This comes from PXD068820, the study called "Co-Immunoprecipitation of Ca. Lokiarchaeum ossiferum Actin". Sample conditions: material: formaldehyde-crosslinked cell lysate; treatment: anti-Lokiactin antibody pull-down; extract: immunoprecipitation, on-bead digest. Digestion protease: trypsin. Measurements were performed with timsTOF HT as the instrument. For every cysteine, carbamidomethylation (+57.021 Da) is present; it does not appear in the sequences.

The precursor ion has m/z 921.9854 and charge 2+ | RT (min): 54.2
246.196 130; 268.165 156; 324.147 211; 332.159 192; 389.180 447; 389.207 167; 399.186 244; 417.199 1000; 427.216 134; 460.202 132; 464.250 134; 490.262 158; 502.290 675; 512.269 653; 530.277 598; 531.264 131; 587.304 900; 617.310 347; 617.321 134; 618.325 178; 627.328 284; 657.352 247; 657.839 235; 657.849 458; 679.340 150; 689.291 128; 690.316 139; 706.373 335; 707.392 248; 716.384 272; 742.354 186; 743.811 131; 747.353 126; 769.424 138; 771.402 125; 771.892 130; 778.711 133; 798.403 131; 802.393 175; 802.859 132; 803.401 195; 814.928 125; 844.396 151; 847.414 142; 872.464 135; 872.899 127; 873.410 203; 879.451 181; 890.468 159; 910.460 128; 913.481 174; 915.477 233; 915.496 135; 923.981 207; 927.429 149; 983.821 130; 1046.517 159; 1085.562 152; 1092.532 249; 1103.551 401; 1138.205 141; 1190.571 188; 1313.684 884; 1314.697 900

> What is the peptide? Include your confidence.
  TLSDIPLGMIDANQNIK (99%)

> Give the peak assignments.
268.17: PLG internal, 399.19: b(4)-H2O, 417.20: b(4), 502.29: y(4), 512.27: b(5)-H2O, 530.28: b(5), 627.33: b(6), 657.35: y(12)++, 771.40: y(14)++, 802.39: y(7), 814.93: y(15)++, 910.46: b(9)-H2O, 913.48: precursor-NH3++, 915.50: y(8), 1046.52: y(9), 1085.56: y(10)-H2O, 1103.55: y(10), 1313.68: y(12), 1314.70: y(12) M+1